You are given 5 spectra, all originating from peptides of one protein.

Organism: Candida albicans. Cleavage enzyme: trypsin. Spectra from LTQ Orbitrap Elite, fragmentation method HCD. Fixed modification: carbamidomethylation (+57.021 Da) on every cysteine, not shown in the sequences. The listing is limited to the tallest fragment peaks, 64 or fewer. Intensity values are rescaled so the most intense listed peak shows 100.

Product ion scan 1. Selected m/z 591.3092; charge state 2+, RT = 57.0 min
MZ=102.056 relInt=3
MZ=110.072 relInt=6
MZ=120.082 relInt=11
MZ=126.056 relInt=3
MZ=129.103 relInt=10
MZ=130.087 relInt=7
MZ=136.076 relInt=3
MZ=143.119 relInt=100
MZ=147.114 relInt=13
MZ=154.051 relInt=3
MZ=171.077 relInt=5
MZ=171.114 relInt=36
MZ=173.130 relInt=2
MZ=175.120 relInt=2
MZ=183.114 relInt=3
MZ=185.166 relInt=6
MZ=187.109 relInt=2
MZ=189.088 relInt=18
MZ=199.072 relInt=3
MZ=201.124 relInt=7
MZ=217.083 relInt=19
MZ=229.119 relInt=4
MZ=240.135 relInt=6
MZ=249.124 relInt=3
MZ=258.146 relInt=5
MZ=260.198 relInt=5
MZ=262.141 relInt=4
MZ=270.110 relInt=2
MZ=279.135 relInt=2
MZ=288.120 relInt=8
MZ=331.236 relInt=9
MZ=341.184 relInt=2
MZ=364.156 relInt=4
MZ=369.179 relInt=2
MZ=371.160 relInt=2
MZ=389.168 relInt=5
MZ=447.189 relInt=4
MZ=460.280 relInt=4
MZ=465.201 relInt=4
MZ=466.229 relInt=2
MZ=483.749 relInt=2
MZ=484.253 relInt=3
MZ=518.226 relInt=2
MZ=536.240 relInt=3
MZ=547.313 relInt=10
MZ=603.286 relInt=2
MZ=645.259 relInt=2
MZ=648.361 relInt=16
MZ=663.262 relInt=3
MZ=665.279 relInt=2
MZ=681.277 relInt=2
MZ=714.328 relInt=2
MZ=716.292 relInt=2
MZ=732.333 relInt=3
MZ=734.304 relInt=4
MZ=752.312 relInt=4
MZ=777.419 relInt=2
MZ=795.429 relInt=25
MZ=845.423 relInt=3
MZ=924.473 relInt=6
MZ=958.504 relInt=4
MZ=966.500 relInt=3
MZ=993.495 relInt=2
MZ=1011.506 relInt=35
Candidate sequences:
* AVSEFTSEAIK (99%)
Peak labels:
MZ=102.056 relInt=3 annotation=immonium E
MZ=110.072 relInt=6 annotation=unassigned
MZ=120.082 relInt=11 annotation=immonium F
MZ=126.056 relInt=3 annotation=unassigned
MZ=129.103 relInt=10 annotation=y1-H2O+
MZ=130.087 relInt=7 annotation=y1-NH3+
MZ=136.076 relInt=3 annotation=unassigned
MZ=143.119 relInt=100 annotation=a2+
MZ=147.114 relInt=13 annotation=y1+
MZ=154.051 relInt=3 annotation=unassigned
MZ=171.077 relInt=5 annotation=int TS-H2O
MZ=171.114 relInt=36 annotation=b2+
MZ=173.130 relInt=2 annotation=unassigned
MZ=175.120 relInt=2 annotation=unassigned
MZ=183.114 relInt=3 annotation=unassigned
MZ=185.166 relInt=6 annotation=unassigned
MZ=187.109 relInt=2 annotation=int VS
MZ=189.088 relInt=18 annotation=int TS
MZ=199.072 relInt=3 annotation=int SE-H2O
MZ=201.124 relInt=7 annotation=unassigned
MZ=217.083 relInt=19 annotation=int SE
MZ=229.119 relInt=4 annotation=unassigned
MZ=240.135 relInt=6 annotation=b3-H2O+
MZ=249.124 relInt=3 annotation=int FT
MZ=258.146 relInt=5 annotation=b3+
MZ=260.198 relInt=5 annotation=y2+
MZ=262.141 relInt=4 annotation=unassigned
MZ=270.110 relInt=2 annotation=int SEA-H2O
MZ=279.135 relInt=2 annotation=unassigned
MZ=288.120 relInt=8 annotation=int SEA
MZ=331.236 relInt=9 annotation=y3+
MZ=341.184 relInt=2 annotation=unassigned
MZ=364.156 relInt=4 annotation=unassigned
MZ=369.179 relInt=2 annotation=b4-H2O+
MZ=371.160 relInt=2 annotation=unassigned
MZ=389.168 relInt=5 annotation=int TSEA
MZ=447.189 relInt=4 annotation=unassigned
MZ=460.280 relInt=4 annotation=y4+
MZ=465.201 relInt=4 annotation=int SEFT
MZ=466.229 relInt=2 annotation=unassigned
MZ=483.749 relInt=2 annotation=unassigned
MZ=484.253 relInt=3 annotation=unassigned
MZ=518.226 relInt=2 annotation=unassigned
MZ=536.240 relInt=3 annotation=unassigned
MZ=547.313 relInt=10 annotation=y5+
MZ=603.286 relInt=2 annotation=unassigned
MZ=645.259 relInt=2 annotation=unassigned
MZ=648.361 relInt=16 annotation=y6+
MZ=663.262 relInt=3 annotation=unassigned
MZ=665.279 relInt=2 annotation=unassigned
MZ=681.277 relInt=2 annotation=unassigned
MZ=714.328 relInt=2 annotation=unassigned
MZ=716.292 relInt=2 annotation=unassigned
MZ=732.333 relInt=3 annotation=unassigned
MZ=734.304 relInt=4 annotation=unassigned
MZ=752.312 relInt=4 annotation=unassigned
MZ=777.419 relInt=2 annotation=y7-H2O+
MZ=795.429 relInt=25 annotation=y7+
MZ=845.423 relInt=3 annotation=unassigned
MZ=924.473 relInt=6 annotation=y8+
MZ=958.504 relInt=4 annotation=unassigned
MZ=966.500 relInt=3 annotation=unassigned
MZ=993.495 relInt=2 annotation=y9-H2O+
MZ=1011.506 relInt=35 annotation=y9+

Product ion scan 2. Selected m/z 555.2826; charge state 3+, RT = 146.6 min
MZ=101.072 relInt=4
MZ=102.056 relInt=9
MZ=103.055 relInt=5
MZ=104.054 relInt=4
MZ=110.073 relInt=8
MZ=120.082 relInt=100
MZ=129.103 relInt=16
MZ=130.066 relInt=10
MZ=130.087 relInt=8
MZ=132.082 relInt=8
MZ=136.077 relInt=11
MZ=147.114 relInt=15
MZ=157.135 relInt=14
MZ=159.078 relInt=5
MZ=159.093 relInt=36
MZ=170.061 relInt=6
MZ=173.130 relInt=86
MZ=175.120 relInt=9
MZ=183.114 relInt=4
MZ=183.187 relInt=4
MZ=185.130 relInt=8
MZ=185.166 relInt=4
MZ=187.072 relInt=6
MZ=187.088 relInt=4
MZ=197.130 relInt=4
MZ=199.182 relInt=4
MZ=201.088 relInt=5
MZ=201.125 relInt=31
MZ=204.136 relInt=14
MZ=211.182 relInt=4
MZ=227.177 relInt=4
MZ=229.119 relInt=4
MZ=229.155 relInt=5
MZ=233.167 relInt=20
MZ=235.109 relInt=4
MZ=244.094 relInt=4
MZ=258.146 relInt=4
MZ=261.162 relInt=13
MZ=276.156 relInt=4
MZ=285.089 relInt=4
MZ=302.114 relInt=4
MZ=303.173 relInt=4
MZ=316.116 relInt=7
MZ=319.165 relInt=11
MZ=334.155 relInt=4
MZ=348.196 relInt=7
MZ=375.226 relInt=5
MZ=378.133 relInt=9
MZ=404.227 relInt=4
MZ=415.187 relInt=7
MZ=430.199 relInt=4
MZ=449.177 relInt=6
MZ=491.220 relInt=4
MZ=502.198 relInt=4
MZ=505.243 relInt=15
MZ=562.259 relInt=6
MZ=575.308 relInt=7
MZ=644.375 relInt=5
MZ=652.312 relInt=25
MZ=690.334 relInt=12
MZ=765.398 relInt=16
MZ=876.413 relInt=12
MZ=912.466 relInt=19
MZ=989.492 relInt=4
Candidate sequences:
* ALDDFILWDAEVEK (99%)
Peak labels:
MZ=101.072 relInt=4 annotation=unassigned
MZ=102.056 relInt=9 annotation=immonium E
MZ=103.055 relInt=5 annotation=unassigned
MZ=104.054 relInt=4 annotation=unassigned
MZ=110.073 relInt=8 annotation=unassigned
MZ=120.082 relInt=100 annotation=immonium F
MZ=129.103 relInt=16 annotation=y1-H2O+
MZ=130.066 relInt=10 annotation=y2-NH3++
MZ=130.087 relInt=8 annotation=y1-NH3+
MZ=132.082 relInt=8 annotation=unassigned
MZ=136.077 relInt=11 annotation=unassigned
MZ=147.114 relInt=15 annotation=y1+
MZ=157.135 relInt=14 annotation=a2+
MZ=159.078 relInt=5 annotation=unassigned
MZ=159.093 relInt=36 annotation=immonium W
MZ=170.061 relInt=6 annotation=unassigned
MZ=173.130 relInt=86 annotation=unassigned
MZ=175.120 relInt=9 annotation=unassigned
MZ=183.114 relInt=4 annotation=unassigned
MZ=183.187 relInt=4 annotation=unassigned
MZ=185.130 relInt=8 annotation=b2+
MZ=185.166 relInt=4 annotation=unassigned
MZ=187.072 relInt=6 annotation=unassigned
MZ=187.088 relInt=4 annotation=unassigned
MZ=197.130 relInt=4 annotation=unassigned
MZ=199.182 relInt=4 annotation=unassigned
MZ=201.088 relInt=5 annotation=unassigned
MZ=201.125 relInt=31 annotation=unassigned
MZ=204.136 relInt=14 annotation=unassigned
MZ=211.182 relInt=4 annotation=unassigned
MZ=227.177 relInt=4 annotation=unassigned
MZ=229.119 relInt=4 annotation=unassigned
MZ=229.155 relInt=5 annotation=unassigned
MZ=233.167 relInt=20 annotation=unassigned
MZ=235.109 relInt=4 annotation=unassigned
MZ=244.094 relInt=4 annotation=unassigned
MZ=258.146 relInt=4 annotation=y2-H2O+
MZ=261.162 relInt=13 annotation=unassigned
MZ=276.156 relInt=4 annotation=y2+
MZ=285.089 relInt=4 annotation=unassigned
MZ=302.114 relInt=4 annotation=unassigned
MZ=303.173 relInt=4 annotation=unassigned
MZ=316.116 relInt=7 annotation=int DAE
MZ=319.165 relInt=11 annotation=unassigned
MZ=334.155 relInt=4 annotation=unassigned
MZ=348.196 relInt=7 annotation=unassigned
MZ=375.226 relInt=5 annotation=y3+
MZ=378.133 relInt=9 annotation=int DDF
MZ=404.227 relInt=4 annotation=unassigned
MZ=415.187 relInt=7 annotation=b4+
MZ=430.199 relInt=4 annotation=y7-NH3++
MZ=449.177 relInt=6 annotation=unassigned
MZ=491.220 relInt=4 annotation=int LDDF
MZ=502.198 relInt=4 annotation=int WDAE
MZ=505.243 relInt=15 annotation=unassigned
MZ=562.259 relInt=6 annotation=b5+
MZ=575.308 relInt=7 annotation=y5+
MZ=644.375 relInt=5 annotation=unassigned
MZ=652.312 relInt=25 annotation=unassigned
MZ=690.334 relInt=12 annotation=y6+
MZ=765.398 relInt=16 annotation=unassigned
MZ=876.413 relInt=12 annotation=y7+
MZ=912.466 relInt=19 annotation=unassigned
MZ=989.492 relInt=4 annotation=y8+

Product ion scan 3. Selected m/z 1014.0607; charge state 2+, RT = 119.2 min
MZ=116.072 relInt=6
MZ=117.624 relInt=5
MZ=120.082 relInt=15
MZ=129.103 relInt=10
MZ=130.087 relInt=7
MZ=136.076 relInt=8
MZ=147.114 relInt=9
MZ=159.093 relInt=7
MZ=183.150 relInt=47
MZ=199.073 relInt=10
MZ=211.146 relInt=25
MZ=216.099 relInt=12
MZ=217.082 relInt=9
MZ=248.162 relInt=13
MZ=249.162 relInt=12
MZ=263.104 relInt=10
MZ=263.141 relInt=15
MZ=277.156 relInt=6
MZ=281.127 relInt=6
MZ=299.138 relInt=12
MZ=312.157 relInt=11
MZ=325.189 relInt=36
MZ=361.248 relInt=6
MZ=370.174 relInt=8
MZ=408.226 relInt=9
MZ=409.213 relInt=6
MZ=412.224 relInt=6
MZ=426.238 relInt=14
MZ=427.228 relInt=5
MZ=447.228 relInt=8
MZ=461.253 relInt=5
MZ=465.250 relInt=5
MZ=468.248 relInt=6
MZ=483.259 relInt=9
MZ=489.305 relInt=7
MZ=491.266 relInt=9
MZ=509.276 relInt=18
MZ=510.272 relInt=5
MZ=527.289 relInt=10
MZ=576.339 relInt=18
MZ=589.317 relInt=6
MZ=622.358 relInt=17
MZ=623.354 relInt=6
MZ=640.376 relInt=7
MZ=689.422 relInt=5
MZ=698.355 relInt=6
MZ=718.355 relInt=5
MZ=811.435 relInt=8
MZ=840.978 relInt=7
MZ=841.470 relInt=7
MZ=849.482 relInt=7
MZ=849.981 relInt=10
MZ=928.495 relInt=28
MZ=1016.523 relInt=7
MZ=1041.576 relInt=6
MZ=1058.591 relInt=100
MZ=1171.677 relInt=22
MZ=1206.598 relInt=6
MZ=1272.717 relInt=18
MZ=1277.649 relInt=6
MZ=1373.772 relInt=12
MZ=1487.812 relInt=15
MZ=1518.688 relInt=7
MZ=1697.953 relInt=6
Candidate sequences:
* ESIPINTTLPSNALSQITK (99%)
Peak labels:
MZ=116.072 relInt=6 annotation=unassigned
MZ=117.624 relInt=5 annotation=unassigned
MZ=120.082 relInt=15 annotation=unassigned
MZ=129.103 relInt=10 annotation=y1-H2O+
MZ=130.087 relInt=7 annotation=y1-NH3+
MZ=136.076 relInt=8 annotation=unassigned
MZ=147.114 relInt=9 annotation=y1+
MZ=159.093 relInt=7 annotation=unassigned
MZ=183.150 relInt=47 annotation=unassigned
MZ=199.073 relInt=10 annotation=b2-H2O+
MZ=211.146 relInt=25 annotation=unassigned
MZ=216.099 relInt=12 annotation=unassigned
MZ=217.082 relInt=9 annotation=b2+
MZ=248.162 relInt=13 annotation=y2+
MZ=249.162 relInt=12 annotation=unassigned
MZ=263.104 relInt=10 annotation=unassigned
MZ=263.141 relInt=15 annotation=unassigned
MZ=277.156 relInt=6 annotation=unassigned
MZ=281.127 relInt=6 annotation=int PSN-H2O
MZ=299.138 relInt=12 annotation=int PSN
MZ=312.157 relInt=11 annotation=b3-H2O+
MZ=325.189 relInt=36 annotation=int PIN
MZ=361.248 relInt=6 annotation=y3+
MZ=370.174 relInt=8 annotation=int PSNA
MZ=408.226 relInt=9 annotation=unassigned
MZ=409.213 relInt=6 annotation=b4-H2O+
MZ=412.224 relInt=6 annotation=int LPSN
MZ=426.238 relInt=14 annotation=int PINT
MZ=427.228 relInt=5 annotation=unassigned
MZ=447.228 relInt=8 annotation=unassigned
MZ=461.253 relInt=5 annotation=unassigned
MZ=465.250 relInt=5 annotation=unassigned
MZ=468.248 relInt=6 annotation=unassigned
MZ=483.259 relInt=9 annotation=int PSNAL
MZ=489.305 relInt=7 annotation=y4+
MZ=491.266 relInt=9 annotation=unassigned
MZ=509.276 relInt=18 annotation=unassigned
MZ=510.272 relInt=5 annotation=unassigned
MZ=527.289 relInt=10 annotation=int PINTT
MZ=576.339 relInt=18 annotation=y5+
MZ=589.317 relInt=6 annotation=unassigned
MZ=622.358 relInt=17 annotation=unassigned
MZ=623.354 relInt=6 annotation=unassigned
MZ=640.376 relInt=7 annotation=unassigned
MZ=689.422 relInt=5 annotation=y6+
MZ=698.355 relInt=6 annotation=unassigned
MZ=718.355 relInt=5 annotation=unassigned
MZ=811.435 relInt=8 annotation=unassigned
MZ=840.978 relInt=7 annotation=unassigned
MZ=841.470 relInt=7 annotation=unassigned
MZ=849.482 relInt=7 annotation=y16++
MZ=849.981 relInt=10 annotation=y16++ isotope
MZ=928.495 relInt=28 annotation=unassigned
MZ=1016.523 relInt=7 annotation=unassigned
MZ=1041.576 relInt=6 annotation=unassigned
MZ=1058.591 relInt=100 annotation=y10+
MZ=1171.677 relInt=22 annotation=y11+
MZ=1206.598 relInt=6 annotation=unassigned
MZ=1272.717 relInt=18 annotation=y12+
MZ=1277.649 relInt=6 annotation=unassigned
MZ=1373.772 relInt=12 annotation=y13+
MZ=1487.812 relInt=15 annotation=y14+
MZ=1518.688 relInt=7 annotation=unassigned
MZ=1697.953 relInt=6 annotation=y16+
Another precursor seems to contribute: FDASSNQAFMPLEQWQK (2+, m/z 1013.97): b2+ at 263.10 | y3+ at 461.25 | y4+ at 589.32 | y5+ at 718.36 | y7+ at 928.50 | y9+ at 1206.60 | y10+ at 1277.65

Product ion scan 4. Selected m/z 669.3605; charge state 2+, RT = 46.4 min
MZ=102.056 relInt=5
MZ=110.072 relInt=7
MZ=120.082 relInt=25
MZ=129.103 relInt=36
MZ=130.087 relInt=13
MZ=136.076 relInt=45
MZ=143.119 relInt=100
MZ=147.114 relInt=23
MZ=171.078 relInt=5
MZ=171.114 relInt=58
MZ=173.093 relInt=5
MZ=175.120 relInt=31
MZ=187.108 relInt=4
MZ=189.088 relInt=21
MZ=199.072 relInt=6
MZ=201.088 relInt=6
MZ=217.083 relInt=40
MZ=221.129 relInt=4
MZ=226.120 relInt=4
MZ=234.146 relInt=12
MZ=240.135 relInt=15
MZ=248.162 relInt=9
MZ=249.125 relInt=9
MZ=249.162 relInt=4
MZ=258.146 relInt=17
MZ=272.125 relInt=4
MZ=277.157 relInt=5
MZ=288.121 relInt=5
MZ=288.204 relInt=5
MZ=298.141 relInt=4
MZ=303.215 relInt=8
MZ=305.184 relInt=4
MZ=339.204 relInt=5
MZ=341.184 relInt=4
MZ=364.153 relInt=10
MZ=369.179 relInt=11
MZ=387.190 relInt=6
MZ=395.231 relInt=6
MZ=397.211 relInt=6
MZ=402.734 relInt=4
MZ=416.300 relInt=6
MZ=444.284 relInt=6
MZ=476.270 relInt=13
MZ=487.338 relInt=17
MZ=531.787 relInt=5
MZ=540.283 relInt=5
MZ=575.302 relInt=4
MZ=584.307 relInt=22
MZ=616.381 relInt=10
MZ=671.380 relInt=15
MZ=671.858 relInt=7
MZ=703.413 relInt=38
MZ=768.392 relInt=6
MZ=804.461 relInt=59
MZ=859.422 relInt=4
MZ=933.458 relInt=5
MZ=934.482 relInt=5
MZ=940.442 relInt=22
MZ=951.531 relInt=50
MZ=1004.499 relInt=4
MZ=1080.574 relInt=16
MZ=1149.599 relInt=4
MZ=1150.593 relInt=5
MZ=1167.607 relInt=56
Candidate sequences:
* AVSEFTSEAIKR (99%)
Peak labels:
MZ=102.056 relInt=5 annotation=immonium E
MZ=110.072 relInt=7 annotation=unassigned
MZ=120.082 relInt=25 annotation=immonium F
MZ=129.103 relInt=36 annotation=unassigned
MZ=130.087 relInt=13 annotation=unassigned
MZ=136.076 relInt=45 annotation=unassigned
MZ=143.119 relInt=100 annotation=a2+
MZ=147.114 relInt=23 annotation=unassigned
MZ=171.078 relInt=5 annotation=int TS-H2O
MZ=171.114 relInt=58 annotation=b2+
MZ=173.093 relInt=5 annotation=int EA-CO
MZ=175.120 relInt=31 annotation=y1+
MZ=187.108 relInt=4 annotation=int VS
MZ=189.088 relInt=21 annotation=int TS
MZ=199.072 relInt=6 annotation=int SE-H2O
MZ=201.088 relInt=6 annotation=int EA
MZ=217.083 relInt=40 annotation=int SE
MZ=221.129 relInt=4 annotation=int FT-CO
MZ=226.120 relInt=4 annotation=unassigned
MZ=234.146 relInt=12 annotation=unassigned
MZ=240.135 relInt=15 annotation=b3-H2O+
MZ=248.162 relInt=9 annotation=unassigned
MZ=249.125 relInt=9 annotation=int FT
MZ=249.162 relInt=4 annotation=unassigned
MZ=258.146 relInt=17 annotation=b3+
MZ=272.125 relInt=4 annotation=unassigned
MZ=277.157 relInt=5 annotation=unassigned
MZ=288.121 relInt=5 annotation=int SEA
MZ=288.204 relInt=5 annotation=unassigned
MZ=298.141 relInt=4 annotation=unassigned
MZ=303.215 relInt=8 annotation=y2+
MZ=305.184 relInt=4 annotation=unassigned
MZ=339.204 relInt=5 annotation=unassigned
MZ=341.184 relInt=4 annotation=unassigned
MZ=364.153 relInt=10 annotation=int SEF
MZ=369.179 relInt=11 annotation=b4-H2O+
MZ=387.190 relInt=6 annotation=b4+
MZ=395.231 relInt=6 annotation=unassigned
MZ=397.211 relInt=6 annotation=unassigned
MZ=402.734 relInt=4 annotation=y7++
MZ=416.300 relInt=6 annotation=y3+
MZ=444.284 relInt=6 annotation=unassigned
MZ=476.270 relInt=13 annotation=y8++
MZ=487.338 relInt=17 annotation=y4+
MZ=531.787 relInt=5 annotation=y9-H2O++
MZ=540.283 relInt=5 annotation=unassigned
MZ=575.302 relInt=4 annotation=y10-H2O++
MZ=584.307 relInt=22 annotation=y10++
MZ=616.381 relInt=10 annotation=y5+
MZ=671.380 relInt=15 annotation=unassigned
MZ=671.858 relInt=7 annotation=unassigned
MZ=703.413 relInt=38 annotation=y6+
MZ=768.392 relInt=6 annotation=unassigned
MZ=804.461 relInt=59 annotation=y7+
MZ=859.422 relInt=4 annotation=unassigned
MZ=933.458 relInt=5 annotation=unassigned
MZ=934.482 relInt=5 annotation=unassigned
MZ=940.442 relInt=22 annotation=unassigned
MZ=951.531 relInt=50 annotation=y8+
MZ=1004.499 relInt=4 annotation=unassigned
MZ=1080.574 relInt=16 annotation=y9+
MZ=1149.599 relInt=4 annotation=y10-H2O+
MZ=1150.593 relInt=5 annotation=y10-H2O+ isotope
MZ=1167.607 relInt=56 annotation=y10+

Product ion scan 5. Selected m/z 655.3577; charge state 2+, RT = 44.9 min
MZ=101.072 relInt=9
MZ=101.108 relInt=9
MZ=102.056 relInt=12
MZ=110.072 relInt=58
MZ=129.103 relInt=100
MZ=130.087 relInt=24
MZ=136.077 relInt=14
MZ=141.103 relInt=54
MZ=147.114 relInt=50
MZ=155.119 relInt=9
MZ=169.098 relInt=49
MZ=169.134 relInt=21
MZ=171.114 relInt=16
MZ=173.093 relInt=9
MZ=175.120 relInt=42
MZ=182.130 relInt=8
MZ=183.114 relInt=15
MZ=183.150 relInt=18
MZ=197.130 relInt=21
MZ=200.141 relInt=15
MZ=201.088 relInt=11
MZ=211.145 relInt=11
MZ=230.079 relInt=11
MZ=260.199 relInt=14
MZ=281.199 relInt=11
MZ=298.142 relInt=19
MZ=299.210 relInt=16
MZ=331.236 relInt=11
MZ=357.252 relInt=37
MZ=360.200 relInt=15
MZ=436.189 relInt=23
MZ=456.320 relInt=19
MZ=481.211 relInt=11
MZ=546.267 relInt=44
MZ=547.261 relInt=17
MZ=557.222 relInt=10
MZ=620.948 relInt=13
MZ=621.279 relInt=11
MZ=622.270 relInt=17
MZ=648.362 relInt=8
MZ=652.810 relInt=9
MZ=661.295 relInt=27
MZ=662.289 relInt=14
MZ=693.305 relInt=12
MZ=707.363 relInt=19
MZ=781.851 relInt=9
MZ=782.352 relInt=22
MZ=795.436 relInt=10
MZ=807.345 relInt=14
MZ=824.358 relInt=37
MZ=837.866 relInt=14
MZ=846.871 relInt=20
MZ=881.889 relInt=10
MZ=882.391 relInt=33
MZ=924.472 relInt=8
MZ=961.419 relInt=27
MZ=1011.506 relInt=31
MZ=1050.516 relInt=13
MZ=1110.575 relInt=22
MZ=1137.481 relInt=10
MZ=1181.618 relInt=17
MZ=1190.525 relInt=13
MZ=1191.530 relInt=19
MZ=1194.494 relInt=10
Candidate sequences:
* KAVSEFTSEAIK (99%)
Peak labels:
MZ=101.072 relInt=9 annotation=unassigned
MZ=101.108 relInt=9 annotation=a1+
MZ=102.056 relInt=12 annotation=immonium E
MZ=110.072 relInt=58 annotation=unassigned
MZ=129.103 relInt=100 annotation=y1-H2O+
MZ=130.087 relInt=24 annotation=y1-NH3+
MZ=136.077 relInt=14 annotation=unassigned
MZ=141.103 relInt=54 annotation=unassigned
MZ=147.114 relInt=50 annotation=y1+
MZ=155.119 relInt=9 annotation=unassigned
MZ=169.098 relInt=49 annotation=unassigned
MZ=169.134 relInt=21 annotation=unassigned
MZ=171.114 relInt=16 annotation=unassigned
MZ=173.093 relInt=9 annotation=unassigned
MZ=175.120 relInt=42 annotation=unassigned
MZ=182.130 relInt=8 annotation=b2-H2O+
MZ=183.114 relInt=15 annotation=b2-NH3+
MZ=183.150 relInt=18 annotation=unassigned
MZ=197.130 relInt=21 annotation=unassigned
MZ=200.141 relInt=15 annotation=b2+
MZ=201.088 relInt=11 annotation=unassigned
MZ=211.145 relInt=11 annotation=unassigned
MZ=230.079 relInt=11 annotation=unassigned
MZ=260.199 relInt=14 annotation=y2+
MZ=281.199 relInt=11 annotation=b3-H2O+
MZ=298.142 relInt=19 annotation=unassigned
MZ=299.210 relInt=16 annotation=b3+
MZ=331.236 relInt=11 annotation=y3+
MZ=357.252 relInt=37 annotation=unassigned
MZ=360.200 relInt=15 annotation=unassigned
MZ=436.189 relInt=23 annotation=unassigned
MZ=456.320 relInt=19 annotation=unassigned
MZ=481.211 relInt=11 annotation=unassigned
MZ=546.267 relInt=44 annotation=unassigned
MZ=547.261 relInt=17 annotation=unassigned
MZ=557.222 relInt=10 annotation=unassigned
MZ=620.948 relInt=13 annotation=unassigned
MZ=621.279 relInt=11 annotation=unassigned
MZ=622.270 relInt=17 annotation=unassigned
MZ=648.362 relInt=8 annotation=y6+
MZ=652.810 relInt=9 annotation=unassigned
MZ=661.295 relInt=27 annotation=unassigned
MZ=662.289 relInt=14 annotation=unassigned
MZ=693.305 relInt=12 annotation=unassigned
MZ=707.363 relInt=19 annotation=unassigned
MZ=781.851 relInt=9 annotation=unassigned
MZ=782.352 relInt=22 annotation=unassigned
MZ=795.436 relInt=10 annotation=y7+
MZ=807.345 relInt=14 annotation=unassigned
MZ=824.358 relInt=37 annotation=unassigned
MZ=837.866 relInt=14 annotation=unassigned
MZ=846.871 relInt=20 annotation=unassigned
MZ=881.889 relInt=10 annotation=unassigned
MZ=882.391 relInt=33 annotation=unassigned
MZ=924.472 relInt=8 annotation=y8+
MZ=961.419 relInt=27 annotation=unassigned
MZ=1011.506 relInt=31 annotation=y9+
MZ=1050.516 relInt=13 annotation=b10+
MZ=1110.575 relInt=22 annotation=y10+
MZ=1137.481 relInt=10 annotation=unassigned
MZ=1181.618 relInt=17 annotation=y11+
MZ=1190.525 relInt=13 annotation=unassigned
MZ=1191.530 relInt=19 annotation=unassigned
MZ=1194.494 relInt=10 annotation=unassigned

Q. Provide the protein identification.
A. Acetolactate synthase (ILV2, A0A1D8PJF9).

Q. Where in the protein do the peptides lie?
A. ESIPINTTLPSNALSQITK (256-274), KAVSEFTSEAIK (275-286), AVSEFTSEAIK (276-286), AVSEFTSEAIKR (276-287), ALDDFILWDAEVEK (656-669).

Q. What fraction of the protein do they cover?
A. 46 of 683 residues, which is 7%.